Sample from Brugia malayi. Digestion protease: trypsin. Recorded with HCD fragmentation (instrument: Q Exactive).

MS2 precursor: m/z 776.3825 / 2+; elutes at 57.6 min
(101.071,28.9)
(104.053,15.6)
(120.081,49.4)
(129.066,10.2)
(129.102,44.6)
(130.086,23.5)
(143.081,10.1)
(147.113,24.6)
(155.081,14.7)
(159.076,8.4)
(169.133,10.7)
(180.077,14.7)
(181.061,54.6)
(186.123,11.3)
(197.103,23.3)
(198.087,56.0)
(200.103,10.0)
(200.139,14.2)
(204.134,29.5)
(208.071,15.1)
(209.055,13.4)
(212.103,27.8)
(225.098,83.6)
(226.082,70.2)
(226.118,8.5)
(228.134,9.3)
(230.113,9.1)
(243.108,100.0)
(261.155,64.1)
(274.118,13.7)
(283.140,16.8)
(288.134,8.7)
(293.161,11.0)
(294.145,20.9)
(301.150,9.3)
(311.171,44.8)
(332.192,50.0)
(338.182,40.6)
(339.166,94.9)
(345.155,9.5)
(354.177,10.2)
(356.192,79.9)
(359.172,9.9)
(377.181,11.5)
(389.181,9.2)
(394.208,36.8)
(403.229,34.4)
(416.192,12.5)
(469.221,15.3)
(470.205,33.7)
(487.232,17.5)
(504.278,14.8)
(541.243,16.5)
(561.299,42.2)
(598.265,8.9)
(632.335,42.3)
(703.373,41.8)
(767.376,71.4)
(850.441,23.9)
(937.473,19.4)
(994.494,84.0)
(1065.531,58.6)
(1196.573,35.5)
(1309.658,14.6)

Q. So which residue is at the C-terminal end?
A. K = lysine.

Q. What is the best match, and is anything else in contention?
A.
#1 QNLMAGSFAAGTAAGGK (99%)

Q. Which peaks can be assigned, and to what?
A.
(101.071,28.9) [a1]
(104.053,15.6) [imm M]
(120.081,49.4) [imm F]
(129.066,10.2) [internal AG]
(129.102,44.6) [y1-H2O]
(130.086,23.5) [y1-NH3]
(143.081,10.1) [internal AA]
(147.113,24.6) [y1]
(155.081,14.7) [none]
(159.076,8.4) [internal GT]
(169.133,10.7) [none]
(180.077,14.7) [none]
(181.061,54.6) [none]
(186.123,11.3) [y2-H2O]
(197.103,23.3) [none]
(198.087,56.0) [none]
(200.103,10.0) [internal AAG]
(200.139,14.2) [internal NL-CO]
(204.134,29.5) [y2]
(208.071,15.1) [none]
(209.055,13.4) [none]
(212.103,27.8) [internal AGT-H2O]
(225.098,83.6) [b2-H2O]
(226.082,70.2) [b2-NH3]
(226.118,8.5) [none]
(228.134,9.3) [internal NL]
(230.113,9.1) [internal AGT]
(243.108,100.0) [b2]
(261.155,64.1) [y3]
(274.118,13.7) [none]
(283.140,16.8) [none]
(288.134,8.7) [none]
(293.161,11.0) [none]
(294.145,20.9) [none]
(301.150,9.3) [internal AAGT]
(311.171,44.8) [none]
(332.192,50.0) [y4]
(338.182,40.6) [b3-H2O]
(339.166,94.9) [b3-NH3]
(345.155,9.5) [none]
(354.177,10.2) [none]
(356.192,79.9) [b3]
(359.172,9.9) [internal NLM]
(377.181,11.5) [internal SFAA]
(389.181,9.2) [none]
(394.208,36.8) [none]
(403.229,34.4) [y5]
(416.192,12.5) [none]
(469.221,15.3) [b4-H2O]
(470.205,33.7) [b4-NH3]
(487.232,17.5) [b4]
(504.278,14.8) [y6]
(541.243,16.5) [b5-NH3]
(561.299,42.2) [y7]
(598.265,8.9) [b6-NH3]
(632.335,42.3) [y8]
(703.373,41.8) [y9]
(767.376,71.4) [precursor-H2O^2]
(850.441,23.9) [y10]
(937.473,19.4) [y11]
(994.494,84.0) [y12]
(1065.531,58.6) [y13]
(1196.573,35.5) [y14]
(1309.658,14.6) [y15]

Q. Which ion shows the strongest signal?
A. m/z 243.108 corresponds to b2, i.e. the first 2 residues (QN), charge 1+.

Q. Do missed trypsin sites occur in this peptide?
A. Zero.

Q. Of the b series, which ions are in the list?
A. b2, b3 and b4.